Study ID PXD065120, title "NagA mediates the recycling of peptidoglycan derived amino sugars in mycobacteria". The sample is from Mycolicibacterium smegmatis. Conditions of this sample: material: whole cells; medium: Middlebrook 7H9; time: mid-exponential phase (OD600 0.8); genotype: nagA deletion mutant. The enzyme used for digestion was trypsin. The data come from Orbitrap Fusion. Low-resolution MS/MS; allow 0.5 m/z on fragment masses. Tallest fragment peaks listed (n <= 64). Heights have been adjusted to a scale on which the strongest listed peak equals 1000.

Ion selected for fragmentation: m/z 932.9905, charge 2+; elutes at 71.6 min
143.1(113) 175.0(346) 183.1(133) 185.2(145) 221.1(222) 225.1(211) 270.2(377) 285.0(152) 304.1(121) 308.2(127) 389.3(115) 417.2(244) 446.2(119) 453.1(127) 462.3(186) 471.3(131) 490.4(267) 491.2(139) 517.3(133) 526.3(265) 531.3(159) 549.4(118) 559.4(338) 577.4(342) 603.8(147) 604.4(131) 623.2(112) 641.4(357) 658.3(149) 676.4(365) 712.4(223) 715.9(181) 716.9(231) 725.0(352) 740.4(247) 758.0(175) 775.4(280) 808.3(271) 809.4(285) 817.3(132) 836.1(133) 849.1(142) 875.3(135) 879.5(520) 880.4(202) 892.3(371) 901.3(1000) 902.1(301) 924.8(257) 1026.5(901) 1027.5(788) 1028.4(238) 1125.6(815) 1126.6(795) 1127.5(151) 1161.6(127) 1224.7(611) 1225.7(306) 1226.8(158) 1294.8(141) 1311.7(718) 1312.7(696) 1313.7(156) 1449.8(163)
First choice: LGVM(+15.99)HSVVFAGFSASALR
Confidence: 99%
PTMs: oxidation on M4 | Molecular formula: C84H133N23O23S | Precursor error: -0.0 ppm | Matched intensity: 45% | Cleavages seen: 12 of 17 | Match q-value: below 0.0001 | Neutral mass: 1863.966 Da | Residues whose order the peaks leave open: L1-V3, G11-F12, S15-L17
Annotation: 1026.5 [y10+]; 1125.6 [y11+]; 1311.7 [y13+]; 1312.7 [y13+ isotope]; 1224.7 [y12+]; 879.5 [y9+]; 270.2 [b3+]; 641.4 [b6+]; 725.0 [y14++]; 175.0 [y1+]; 1225.7 [y12+ isotope]; 808.3 [y8+]; 526.3 [a5+]; 740.4 [b7+]; 417.2 [b4+]; 712.4 [a7+]; 880.4 [y9+ isotope]; 517.3 [y5+]; 604.4 [y6+]; 446.2 [y4+]; 389.3 [a4+]; 143.1 [a2+]